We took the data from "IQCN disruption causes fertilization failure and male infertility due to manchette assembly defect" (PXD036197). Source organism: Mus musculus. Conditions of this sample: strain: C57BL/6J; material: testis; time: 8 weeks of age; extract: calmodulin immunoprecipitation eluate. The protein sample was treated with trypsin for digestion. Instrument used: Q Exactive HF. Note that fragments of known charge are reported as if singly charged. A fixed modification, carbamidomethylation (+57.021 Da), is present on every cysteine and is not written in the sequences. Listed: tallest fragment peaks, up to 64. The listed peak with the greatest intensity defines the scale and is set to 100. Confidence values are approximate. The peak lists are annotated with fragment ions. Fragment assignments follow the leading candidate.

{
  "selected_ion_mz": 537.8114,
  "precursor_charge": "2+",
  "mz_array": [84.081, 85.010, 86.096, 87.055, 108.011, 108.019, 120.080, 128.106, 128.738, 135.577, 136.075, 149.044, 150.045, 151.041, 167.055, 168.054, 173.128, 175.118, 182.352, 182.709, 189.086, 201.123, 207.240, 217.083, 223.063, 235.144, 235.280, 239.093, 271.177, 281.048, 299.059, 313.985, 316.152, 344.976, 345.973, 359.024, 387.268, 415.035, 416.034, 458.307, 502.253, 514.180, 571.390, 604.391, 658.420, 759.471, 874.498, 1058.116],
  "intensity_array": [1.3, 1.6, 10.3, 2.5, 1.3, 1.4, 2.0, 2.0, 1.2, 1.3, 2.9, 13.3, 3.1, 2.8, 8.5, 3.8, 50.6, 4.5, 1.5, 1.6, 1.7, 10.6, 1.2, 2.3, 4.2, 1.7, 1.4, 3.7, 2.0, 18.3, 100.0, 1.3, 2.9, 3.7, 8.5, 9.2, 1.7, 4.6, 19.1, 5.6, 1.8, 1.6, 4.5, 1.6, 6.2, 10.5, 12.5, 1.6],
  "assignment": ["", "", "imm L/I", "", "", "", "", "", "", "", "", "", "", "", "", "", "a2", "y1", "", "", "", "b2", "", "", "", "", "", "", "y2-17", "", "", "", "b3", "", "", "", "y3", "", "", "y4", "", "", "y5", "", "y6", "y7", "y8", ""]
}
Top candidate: SLDTSLAVLR
Confidence: 99%
PTMs: none
Chemical formula: C46H83N13O16
Monoisotopic mass: 1073.6081 Da
Precursor error: +0.2 ppm
Measured neutral mass: 1073.608 Da
Order not fixed by the main ion series: S1-L2, V8-L9